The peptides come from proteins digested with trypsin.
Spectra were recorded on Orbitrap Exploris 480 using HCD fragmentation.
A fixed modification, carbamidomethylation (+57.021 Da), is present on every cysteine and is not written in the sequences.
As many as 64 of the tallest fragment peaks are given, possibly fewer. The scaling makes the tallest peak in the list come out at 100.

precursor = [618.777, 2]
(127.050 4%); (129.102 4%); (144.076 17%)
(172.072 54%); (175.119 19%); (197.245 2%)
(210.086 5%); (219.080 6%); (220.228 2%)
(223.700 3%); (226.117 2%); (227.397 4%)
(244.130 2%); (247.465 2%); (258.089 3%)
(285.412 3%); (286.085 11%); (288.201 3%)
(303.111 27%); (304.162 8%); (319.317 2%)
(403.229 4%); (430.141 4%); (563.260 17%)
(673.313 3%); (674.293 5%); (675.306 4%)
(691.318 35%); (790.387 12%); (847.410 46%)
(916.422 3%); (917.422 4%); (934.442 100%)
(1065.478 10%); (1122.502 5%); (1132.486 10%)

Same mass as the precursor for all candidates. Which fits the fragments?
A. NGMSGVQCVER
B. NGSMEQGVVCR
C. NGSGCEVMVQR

NGMSGVQCVER, candidate A. Matched b and y ions stand at 13 for A, 5 for B and 4 for C.

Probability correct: 99%
Fragment matches:
| m/z | ion |
|---|---|
| 934.442 | y8+ |
| 172.072 | b2+ |
| 847.410 | y7+ |
| 691.318 | y5+ |
| 303.111 | b3+ |
| 175.119 | y1+ |
| 563.260 | y4+ |
| 144.076 | a2+ |
| 790.387 | y6+ |
| 286.085 | b3-NH3+ |
| 1065.478 | y9+ |
| 304.162 | y2+ |
| 219.080 | MS internal |
| 674.293 | b7+ |
| 1122.502 | y10+ |
| 403.229 | y3+ |
| 430.141 | b5-NH3+ |
| 917.422 | y8-NH3+ |
| 673.313 | y5-H2O+ |
| 916.422 | y8-H2O+ |
| 244.130 | SGV internal |
| 226.117 | SGV-H2O internal |